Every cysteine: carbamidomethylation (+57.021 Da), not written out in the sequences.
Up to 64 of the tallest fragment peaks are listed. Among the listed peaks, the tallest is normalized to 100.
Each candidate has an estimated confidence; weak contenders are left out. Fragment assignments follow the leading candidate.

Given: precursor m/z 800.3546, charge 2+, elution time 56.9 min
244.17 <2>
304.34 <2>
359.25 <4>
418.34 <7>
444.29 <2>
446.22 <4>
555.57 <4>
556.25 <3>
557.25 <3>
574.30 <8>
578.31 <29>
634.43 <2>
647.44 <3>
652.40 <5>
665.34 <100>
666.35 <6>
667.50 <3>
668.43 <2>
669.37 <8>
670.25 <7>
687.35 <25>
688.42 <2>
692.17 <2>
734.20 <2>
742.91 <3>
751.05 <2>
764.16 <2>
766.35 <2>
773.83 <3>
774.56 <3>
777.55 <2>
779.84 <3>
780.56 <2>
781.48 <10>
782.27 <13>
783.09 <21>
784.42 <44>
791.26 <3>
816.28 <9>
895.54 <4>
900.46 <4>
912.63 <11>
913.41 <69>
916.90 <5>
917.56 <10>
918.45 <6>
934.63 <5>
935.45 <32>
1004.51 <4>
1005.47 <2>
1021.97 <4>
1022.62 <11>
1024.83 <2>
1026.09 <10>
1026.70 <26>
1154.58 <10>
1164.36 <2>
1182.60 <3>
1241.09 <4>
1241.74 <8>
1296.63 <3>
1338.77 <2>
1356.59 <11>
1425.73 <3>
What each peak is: 784.42 (y6) | 913.41 (y7) | 1026.70 (y8) | 1154.58 (y9) | 1241.74 (y10) | 1356.59 (y11) | 742.91 (y12 2+) | 244.17 (b2) | 359.25 (b3) | 446.22 (b4) | 574.30 (b5) | 687.35 (b6) | 816.28 (b7) | 766.35 (y6-H2O) | 895.54 (y7-H2O) | 1338.77 (y11-H2O) | 556.25 (b5-H2O) | 669.37 (b6-H2O) | 912.63 (b8-NH3) | 418.34 (a4) | 688.42 (b6 iso1)
Proposed peptide: DQDSQIELSCNER(+6) (secure)
Formula: C55[13C]6H100N20O28S | Mass error: +0.5 ppm | Bonds covered: 7 of 12 | Protein match: Signal recognition particle subunit SRP72 (SRP72, P38688) | Position in protein: 152-164 | Taxon: Saccharomyces cerevisiae | Residues whose order the peaks leave open: L8-R13

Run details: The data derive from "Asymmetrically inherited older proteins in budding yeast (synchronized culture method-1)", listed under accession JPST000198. The analysed material came from Saccharomyces cerevisiae. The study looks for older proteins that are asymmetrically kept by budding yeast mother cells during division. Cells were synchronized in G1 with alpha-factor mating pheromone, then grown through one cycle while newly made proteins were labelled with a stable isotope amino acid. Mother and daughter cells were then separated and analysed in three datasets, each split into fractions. Sample details: material: mother cells; treatment: alpha-factor synchronization; time: one cell cycle after G1 release; fraction: fraction 1. The proteins were cleaved with trypsin. The instrument in this experiment was LTQ Orbitrap. Fragment tolerance: 0.5 m/z.